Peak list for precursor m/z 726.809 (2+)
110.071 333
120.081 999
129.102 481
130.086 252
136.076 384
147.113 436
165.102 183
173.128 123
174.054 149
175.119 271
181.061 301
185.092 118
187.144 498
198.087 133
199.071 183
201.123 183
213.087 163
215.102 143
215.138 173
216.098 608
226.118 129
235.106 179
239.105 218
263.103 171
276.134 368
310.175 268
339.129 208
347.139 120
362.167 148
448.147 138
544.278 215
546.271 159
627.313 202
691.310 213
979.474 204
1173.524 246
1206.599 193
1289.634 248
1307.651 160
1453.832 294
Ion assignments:
147.113 y1 +K
310.175 y2 +Y
544.278 y4 +SF
691.310 y5 +M[Oxidation]
216.098 b2 +SQ
129.102 y1-H2O
130.086 y1-NH3
627.313 y5-CH4SO
1173.524 y9-CH4SO
198.087 b2-H2O
199.071 b2-NH3
448.147 int(NDW[Dioxidation])
120.081 imm F
136.076 imm Y
Candidates:
1. SQNDW[Dioxidation]VM[Oxidation]SFYK: 85%
Modifications: dioxidation on W5 and oxidation on M7; Elemental formula: C64H89N15O22S; Theoretical neutral mass: 1451.6027 Da; Bond coverage: 5 of 10; Measured neutral mass: 1451.603 Da; Order not shown by the fragments: S1-Q2, N3-V6, S8-F9

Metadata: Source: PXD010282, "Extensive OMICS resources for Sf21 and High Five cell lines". Organisms in this study: Spodoptera frugiperda and Trichoplusia ni. Experimental condition: strain: Sf21; material: cells; extract: tryptic peptides, high pH reversed-phase prefractionated; method: MaxQuant Andromeda peak list, HCD FTMS. The peptides result from digestion with trypsin. Peaks come from MaxQuant's processed lists, in which most multiply charged fragments are given as 1+.